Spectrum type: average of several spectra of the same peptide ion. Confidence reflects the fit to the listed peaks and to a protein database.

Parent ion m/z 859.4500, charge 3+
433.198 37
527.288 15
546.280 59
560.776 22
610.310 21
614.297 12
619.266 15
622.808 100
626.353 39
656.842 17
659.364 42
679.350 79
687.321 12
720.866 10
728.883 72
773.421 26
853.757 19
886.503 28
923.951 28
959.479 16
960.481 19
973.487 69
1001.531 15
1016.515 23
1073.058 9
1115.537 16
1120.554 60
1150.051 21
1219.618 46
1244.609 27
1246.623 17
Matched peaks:
622.808: b10^2
679.350: b11^2
728.883: b12^2
973.487: y8
1120.554: y9
546.280: y4
1219.618: y10
659.364: y5
626.353: b5
433.198: y3
923.951: b15^2
886.503: b7
1244.609: b10
773.421: b6
1016.515: y17-H2O^2
560.776: y9^2
610.310: y10^2
853.757: p-NH3^3
959.479: b16^2
527.288: b4
1001.531: b8
614.297: b10-NH3^2
1073.058: y18-H2O^2
Candidate peptides:
  RQELVFLDNEIVFNEAIIEER	99%
Modifications: none
Formula: C115H182N30O37
Calculated monoisotopic mass: 2575.3282 Da
Explained intensity: 87%
Residues whose order the peaks leave open: R1-L4, N9-E10, N14-E15, E19-R21

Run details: Organism of origin: Zea mays. These are CID spectra.